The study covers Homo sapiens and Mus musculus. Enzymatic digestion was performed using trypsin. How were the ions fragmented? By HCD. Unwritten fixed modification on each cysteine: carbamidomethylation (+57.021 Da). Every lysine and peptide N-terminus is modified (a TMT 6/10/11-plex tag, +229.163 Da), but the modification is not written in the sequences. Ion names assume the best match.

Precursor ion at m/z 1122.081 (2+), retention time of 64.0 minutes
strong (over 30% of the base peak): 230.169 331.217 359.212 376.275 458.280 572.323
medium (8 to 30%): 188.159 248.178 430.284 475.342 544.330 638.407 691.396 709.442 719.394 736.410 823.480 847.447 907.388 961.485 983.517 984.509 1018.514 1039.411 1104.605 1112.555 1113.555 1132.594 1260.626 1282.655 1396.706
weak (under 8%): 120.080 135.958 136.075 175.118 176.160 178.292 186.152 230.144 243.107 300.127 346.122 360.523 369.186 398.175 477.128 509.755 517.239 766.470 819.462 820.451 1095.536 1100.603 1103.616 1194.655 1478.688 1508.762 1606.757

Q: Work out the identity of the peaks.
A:
whole tag	230.169
b1	359.212
y1	376.275
b3	572.323
b2	458.280
a1	331.217
y2	475.342
y3	638.407
b7	1018.514
a4	691.396
b4	719.394
p-NH3(2+)	1113.555
b5	847.447
y6	823.480
a2	430.284
b6	961.485
y7	983.517
y8	1112.555
a3	544.330
y11	1396.706
y10	1282.655
b9	1260.626
y4	709.442
y5	766.470
y8-NH3	1095.536
internal-QNG	300.127
internal-QN	243.107
Imm-F	120.080
Imm-Y	136.075

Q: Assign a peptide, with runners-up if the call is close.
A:
#1 EVNFQNGIECGGAYVK [very high]

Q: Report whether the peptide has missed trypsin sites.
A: No, none.

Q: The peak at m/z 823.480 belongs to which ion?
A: m/z 823.480 is assigned as y6, that is, the last 6 residues (GGAYVK), charge 1+.